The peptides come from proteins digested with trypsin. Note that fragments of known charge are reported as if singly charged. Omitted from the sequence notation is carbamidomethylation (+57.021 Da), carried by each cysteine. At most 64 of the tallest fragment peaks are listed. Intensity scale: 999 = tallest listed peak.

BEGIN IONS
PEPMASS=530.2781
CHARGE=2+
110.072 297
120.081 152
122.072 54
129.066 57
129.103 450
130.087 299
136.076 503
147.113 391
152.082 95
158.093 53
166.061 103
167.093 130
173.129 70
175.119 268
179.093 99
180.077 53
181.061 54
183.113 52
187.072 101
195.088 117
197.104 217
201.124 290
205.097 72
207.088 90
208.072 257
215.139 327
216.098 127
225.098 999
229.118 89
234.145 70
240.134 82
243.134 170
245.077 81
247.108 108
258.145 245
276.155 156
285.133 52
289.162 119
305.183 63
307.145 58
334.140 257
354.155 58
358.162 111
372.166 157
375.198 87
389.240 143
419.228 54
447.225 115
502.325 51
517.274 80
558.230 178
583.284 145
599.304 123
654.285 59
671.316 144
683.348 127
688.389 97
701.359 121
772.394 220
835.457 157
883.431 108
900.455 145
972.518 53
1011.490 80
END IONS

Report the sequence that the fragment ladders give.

The 2+ precursor ion, m/z 530.2781, has neutral mass 1058.542 Da.

y ions read from the C-terminal end; the starting point is water plus a proton (19.018):
y1 147.113: +128.095 = K
y2 276.155: +129.042 = E
y3 389.240: +113.085 = L/I
y4 502.325: +113.085 = L/I
y ion 688.389: +186.064 = maybe W, or A + D, or E + G; order not shown
y ion 835.457: +147.068 = F
y ion 972.518: +137.061 = H
From: last y ion; to: whole peptide (MH+); difference: 87.03 = S

Starting from a proton (1.007), the b series reads from the N-terminus:
b2 225.098: +224.091 = maybe H + S; order not shown
b3 372.166: +147.068 = F
b ion 558.230: +186.064 = maybe W, or A + D, or E + G; order not shown
b ion 671.316: +113.086 = L/I
Between the last b ion and the whole peptide (MH+ - H2O): 370.22 = an open gap

So far the sequence reads SHF{186.064}LLEK, with masses in place of the unread parts. L = Leu or Ile.

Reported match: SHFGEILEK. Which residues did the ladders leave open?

- GE: calculated 186.064, observed 186.064
Peptide mass: 1058.540 Da (calculated).

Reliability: 99%
Fragment assignments:
* 225.098 = b2
* 129.103 = y1-H2O
* 147.113 = y1
* 130.087 = y1-NH3
* 110.072 = H immonium
* 334.140 = internal FGE
* 258.145 = y2-H2O
* 197.104 = a2
* 558.230 = b5
* 835.457 = y7
* 372.166 = b3
* 276.155 = y2
* 120.081 = F immonium
* 671.316 = b6
* 389.240 = y3
* 447.225 = internal FGEI
* 688.389 = y6
* 207.088 = b2-H2O
* 354.155 = b3-H2O
* 972.518 = y8
* 502.325 = y4